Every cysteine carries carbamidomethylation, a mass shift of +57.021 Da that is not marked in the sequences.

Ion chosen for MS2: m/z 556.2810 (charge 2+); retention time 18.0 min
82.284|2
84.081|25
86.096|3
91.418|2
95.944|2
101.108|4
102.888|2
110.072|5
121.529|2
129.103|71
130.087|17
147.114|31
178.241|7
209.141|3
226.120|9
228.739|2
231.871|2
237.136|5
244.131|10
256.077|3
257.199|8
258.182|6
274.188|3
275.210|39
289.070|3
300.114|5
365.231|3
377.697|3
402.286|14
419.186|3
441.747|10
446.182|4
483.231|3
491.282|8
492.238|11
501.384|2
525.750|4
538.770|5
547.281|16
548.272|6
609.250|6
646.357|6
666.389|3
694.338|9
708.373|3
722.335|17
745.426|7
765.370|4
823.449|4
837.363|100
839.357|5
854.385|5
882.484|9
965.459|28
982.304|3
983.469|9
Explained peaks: y1 +K (147.114); y2 +K (275.210); y5 +YLD (666.389); b3 +CRE (446.182); b4 +Y (609.250); b5 +L (722.335); b6 +D (837.363); b6^2+ (419.186); b7 +K (965.459); b7^2+ (483.231); y1-H2O (129.103); y1-NH3 (130.087); y2-H2O (257.199); y2-NH3 (258.182); b2-NH3 (300.114); a5 (694.338); prec-H2O^2+ (547.281); internal DK (244.131); imm(K-NH3) (84.081); imm(L/I) (86.096); imm(K) (101.108)
Top hit: CREYLDKK 95%
Mods: only the fixed ones
Theoretical neutral mass: 1110.5492 Da
Share of listed intensity explained: 70%
Bonds covered: 5 of 7
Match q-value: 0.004
Residues whose order the peaks leave open: C1-E3
Probable co-eluting peptide: KVHVEDVRK [z=2] - b3 (365.231); y3 (402.286); y5 (646.357); b6 (708.373); y6 (745.426); y7 (882.484)

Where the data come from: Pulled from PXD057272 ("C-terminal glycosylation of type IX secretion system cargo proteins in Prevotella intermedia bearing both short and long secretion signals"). Source species: Prevotella intermedia ATCC 25611 = DSM 20706. Sample details: strain: ATCC 25611; medium: brain-heart infusion and tryptic soy broth with hemin, vitamin K and cysteine; time: 24 h growth. Protease used: trypsin. Spectrometer: Orbitrap Fusion Lumos.